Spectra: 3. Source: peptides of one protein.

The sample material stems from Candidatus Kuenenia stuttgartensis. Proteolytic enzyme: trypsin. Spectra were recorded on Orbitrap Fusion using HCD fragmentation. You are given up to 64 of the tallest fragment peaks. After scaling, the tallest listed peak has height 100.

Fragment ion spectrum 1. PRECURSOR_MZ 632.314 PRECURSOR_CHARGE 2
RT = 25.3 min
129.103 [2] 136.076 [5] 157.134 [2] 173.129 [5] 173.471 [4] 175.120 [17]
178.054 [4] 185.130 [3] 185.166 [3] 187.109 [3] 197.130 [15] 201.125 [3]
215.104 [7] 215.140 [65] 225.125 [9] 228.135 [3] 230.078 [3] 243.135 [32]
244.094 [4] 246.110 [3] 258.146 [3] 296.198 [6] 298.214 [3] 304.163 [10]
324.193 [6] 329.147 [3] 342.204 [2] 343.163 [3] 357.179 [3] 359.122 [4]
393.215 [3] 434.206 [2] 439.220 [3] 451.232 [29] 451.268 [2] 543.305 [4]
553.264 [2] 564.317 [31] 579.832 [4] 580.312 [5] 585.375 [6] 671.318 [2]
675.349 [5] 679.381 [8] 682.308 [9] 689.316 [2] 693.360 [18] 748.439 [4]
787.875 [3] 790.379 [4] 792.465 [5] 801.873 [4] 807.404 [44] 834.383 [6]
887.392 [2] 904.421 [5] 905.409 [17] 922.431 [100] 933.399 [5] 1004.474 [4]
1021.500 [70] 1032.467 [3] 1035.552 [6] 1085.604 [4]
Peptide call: ELVDNELFER
Confidence in the match: confident
Other contenders: none
Labelled peaks: [(175.120, "y1"), (187.109, "internal-VD-CO"), (215.104, "internal-VD"), (215.140, "a2"), (225.125, "b2-H2O"), (230.078, "internal-DN"), (243.135, "b2"), (244.094, "internal-NE"), (304.163, "y2"), (324.193, "b3-H2O"), (329.147, "internal-VDN"), (342.204, "b3"), (357.179, "internal-NEL"), (359.122, "internal-DNE"), (434.206, "y3-NH3"), (439.220, "b4-H2O"), (451.232, "y3"), (553.264, "b5-H2O"), (564.317, "y4"), (675.349, "y5-H2O"), (682.308, "b6-H2O"), (693.360, "y5"), (790.379, "y6-NH3"), (807.404, "y6"), (904.421, "y7-H2O"), (905.409, "y7-NH3"), (922.431, "y7"), (1004.474, "y8-NH3"), (1021.500, "y8")]

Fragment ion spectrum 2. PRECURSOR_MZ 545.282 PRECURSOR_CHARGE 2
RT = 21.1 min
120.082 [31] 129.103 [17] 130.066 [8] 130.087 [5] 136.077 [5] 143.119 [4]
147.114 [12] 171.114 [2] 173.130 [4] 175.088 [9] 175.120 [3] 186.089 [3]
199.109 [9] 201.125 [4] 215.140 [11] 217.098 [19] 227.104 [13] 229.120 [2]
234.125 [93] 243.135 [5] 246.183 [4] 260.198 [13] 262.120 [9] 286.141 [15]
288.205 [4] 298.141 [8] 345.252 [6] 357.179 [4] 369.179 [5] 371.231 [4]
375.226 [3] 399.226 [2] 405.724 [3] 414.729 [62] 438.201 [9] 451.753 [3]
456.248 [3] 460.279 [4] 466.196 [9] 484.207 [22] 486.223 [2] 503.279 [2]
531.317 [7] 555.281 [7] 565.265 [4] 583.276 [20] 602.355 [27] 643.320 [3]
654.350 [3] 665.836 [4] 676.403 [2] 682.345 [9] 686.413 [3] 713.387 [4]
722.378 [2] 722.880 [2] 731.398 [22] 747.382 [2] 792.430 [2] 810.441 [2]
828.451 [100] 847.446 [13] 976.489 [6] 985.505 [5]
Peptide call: NFPEAADVVK
Confidence in the match: confident
Other contenders: none
Labelled peaks: [(120.082, "immonium F"), (129.103, "y1-H2O"), (130.087, "y1-NH3"), (147.114, "y1"), (199.109, "internal-PE-CO"), (227.104, "internal-PE"), (234.125, "a2"), (246.183, "y2"), (262.120, "b2"), (286.141, "internal-ADV"), (298.141, "internal-PEA"), (345.252, "y3"), (357.179, "internal-AADV"), (369.179, "internal-PEAA"), (405.724, "y8-H2O++"), (414.729, "y8++"), (460.279, "y4"), (484.207, "internal-PEAAD"), (531.317, "y5"), (583.276, "internal-PEAADV"), (602.355, "y6"), (713.387, "y7-H2O"), (731.398, "y7"), (810.441, "y8-H2O"), (828.451, "y8")]

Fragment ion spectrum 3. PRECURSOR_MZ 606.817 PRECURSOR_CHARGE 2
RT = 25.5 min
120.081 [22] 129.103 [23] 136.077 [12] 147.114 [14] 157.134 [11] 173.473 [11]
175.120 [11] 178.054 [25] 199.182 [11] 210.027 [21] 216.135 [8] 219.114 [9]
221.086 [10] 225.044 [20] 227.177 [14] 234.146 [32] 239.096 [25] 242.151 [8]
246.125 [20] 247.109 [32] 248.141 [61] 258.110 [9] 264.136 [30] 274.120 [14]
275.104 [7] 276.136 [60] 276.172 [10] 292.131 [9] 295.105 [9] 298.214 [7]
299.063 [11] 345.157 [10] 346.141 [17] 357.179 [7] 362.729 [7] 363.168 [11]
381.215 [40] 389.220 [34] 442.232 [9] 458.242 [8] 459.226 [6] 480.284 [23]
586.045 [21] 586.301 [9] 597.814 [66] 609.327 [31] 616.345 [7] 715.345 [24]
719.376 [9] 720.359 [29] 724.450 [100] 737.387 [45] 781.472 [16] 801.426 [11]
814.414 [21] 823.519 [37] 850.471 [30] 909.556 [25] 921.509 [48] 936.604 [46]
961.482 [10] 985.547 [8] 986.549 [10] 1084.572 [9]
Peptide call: QYALQEVFSK
Confidence in the match: confident
Other contenders: none
Labelled peaks: [(120.081, "immonium F"), (129.103, "y1-H2O"), (136.077, "immonium Y"), (147.114, "y1"), (216.135, "y2-H2O"), (234.146, "y2"), (242.151, "internal-LQ"), (258.110, "internal-QE"), (264.136, "a2"), (274.120, "b2-H2O"), (275.104, "b2-NH3"), (292.131, "b2"), (345.157, "b3-H2O"), (346.141, "b3-NH3"), (357.179, "internal-QEV"), (363.168, "b3"), (381.215, "y3"), (442.232, "internal-ALQE"), (458.242, "b4-H2O"), (459.226, "b4-NH3"), (480.284, "y4"), (586.301, "b5-H2O"), (597.814, "p-H2O++"), (609.327, "y5"), (715.345, "b6-H2O"), (719.376, "y6-H2O"), (720.359, "y6-NH3"), (737.387, "y6"), (814.414, "b7-H2O"), (850.471, "y7"), (921.509, "y8"), (961.482, "b8-H2O"), (1084.572, "y9")]

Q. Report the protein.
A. Putative oxygen sensitive ribonucleoside triphosphate reductase NrdD (nrdD, Q1PZG5, Kuenenia stuttgartiensis).

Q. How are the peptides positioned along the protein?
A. ELVDNELFER (177-186), QYALQEVFSK (238-247), NFPEAADVVK (646-655).

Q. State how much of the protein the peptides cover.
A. 30 out of 812 residues (4%).